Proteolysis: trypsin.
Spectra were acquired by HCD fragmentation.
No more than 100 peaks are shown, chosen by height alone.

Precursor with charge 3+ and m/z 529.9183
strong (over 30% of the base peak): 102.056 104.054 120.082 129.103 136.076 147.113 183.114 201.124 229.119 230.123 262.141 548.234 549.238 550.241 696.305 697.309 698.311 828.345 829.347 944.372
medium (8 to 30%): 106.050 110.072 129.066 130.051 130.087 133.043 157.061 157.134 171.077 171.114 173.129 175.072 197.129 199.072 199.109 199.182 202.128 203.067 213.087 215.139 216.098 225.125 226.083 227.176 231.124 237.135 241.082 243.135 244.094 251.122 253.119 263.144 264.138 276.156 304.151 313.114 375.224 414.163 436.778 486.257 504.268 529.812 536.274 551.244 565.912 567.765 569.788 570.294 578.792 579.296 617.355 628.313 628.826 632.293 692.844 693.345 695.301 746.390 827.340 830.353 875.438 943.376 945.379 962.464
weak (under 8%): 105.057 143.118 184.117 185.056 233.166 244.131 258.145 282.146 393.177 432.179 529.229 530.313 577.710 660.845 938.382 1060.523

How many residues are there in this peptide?
Length: 14 residues.

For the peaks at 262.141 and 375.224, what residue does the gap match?
Subtraction gives 113.083, which matches the residue mass of leucine or isoleucine (L/I) (113.084).

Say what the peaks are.
102.056 imm(E); 129.103 y1-H2O; 130.087 y1-NH3; 147.113 y1; 216.098 a2; 226.083 b2-H2O; 244.094 b2; 244.131 y2-H2O; 262.141 y2; 263.144 y2 13C; 282.146 internal PPS; 313.114 b3-H2O; 375.224 y3; 414.163 b4-H2O; 432.179 b4; 486.257 y4-H2O; 504.268 y4; 569.788 y10-H2O^2; 570.294 y10-H2O^2 13C; 578.792 y10^2; 579.296 y10^2 13C; 617.355 y5; 695.301 b7-H2O; 746.390 y6; 875.438 y7; 962.464 y8

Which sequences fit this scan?
NESTPPSEELELDK
Probability correct: 0.99

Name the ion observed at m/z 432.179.
You are looking at b4 at m/z 432.179, which corresponds to the first 4 residues (NEST), charge 1+.

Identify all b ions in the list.
b2 and b4.

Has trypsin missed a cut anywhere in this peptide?
None.

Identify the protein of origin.
tRNA methyltransferase 10 homolog C (TRMT10C, Q7L0Y3), residues 52 to 65.